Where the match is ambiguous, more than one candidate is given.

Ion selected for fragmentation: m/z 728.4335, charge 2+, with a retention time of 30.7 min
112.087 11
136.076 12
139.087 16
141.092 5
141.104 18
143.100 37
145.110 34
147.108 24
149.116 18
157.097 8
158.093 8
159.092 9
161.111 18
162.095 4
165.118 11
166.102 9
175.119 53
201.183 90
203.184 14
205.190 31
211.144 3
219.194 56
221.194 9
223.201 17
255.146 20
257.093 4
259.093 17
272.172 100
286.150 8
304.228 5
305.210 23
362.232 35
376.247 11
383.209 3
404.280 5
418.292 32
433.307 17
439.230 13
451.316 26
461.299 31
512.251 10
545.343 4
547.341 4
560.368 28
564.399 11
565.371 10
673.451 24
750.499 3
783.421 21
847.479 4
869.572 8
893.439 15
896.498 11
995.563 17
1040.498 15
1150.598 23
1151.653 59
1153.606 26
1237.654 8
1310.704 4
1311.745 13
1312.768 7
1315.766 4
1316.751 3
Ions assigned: 175.12: y1 | 272.17: y2 | 783.42: y6 | 896.50: y7 | 995.56: y8 | 362.23: b1 | 461.30: b2 | 560.37: b3 | 673.45: b4 | 869.57: b6 | 158.09: y1-17 | 255.15: y2-17 | 383.21: y3-18 | 433.31: a2 | 512.25: PVWE internal | 112.09: imm. R-17 | 159.09: imm. W | 305.21: intact tag
Putative peptide: (itraq8)-GVVLPVWEPR - almost certain, 99%
Modified residues: an iTRAQ 8-plex tag on the N-terminus | Theoretical neutral mass: 1454.8552 Da | Share of listed intensity explained: 36% | From protein: Solute carrier family 8 member 1b (A0A3Q1GDR3) | Protein's organism: Acanthochromis polyacanthus | Precursor neutral mass: 1454.852 Da | Residues whose order the peaks leave open: P5-V6, W7-E8

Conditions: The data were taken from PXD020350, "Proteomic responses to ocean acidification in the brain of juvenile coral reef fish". Source species: Acanthochromis polyacanthus. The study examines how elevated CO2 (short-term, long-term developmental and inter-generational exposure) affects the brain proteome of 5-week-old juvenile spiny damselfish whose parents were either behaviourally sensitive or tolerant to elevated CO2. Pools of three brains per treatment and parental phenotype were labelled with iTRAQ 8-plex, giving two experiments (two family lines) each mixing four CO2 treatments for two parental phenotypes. enzyme=trypsin. These spectra were measured on Q Exactive HF.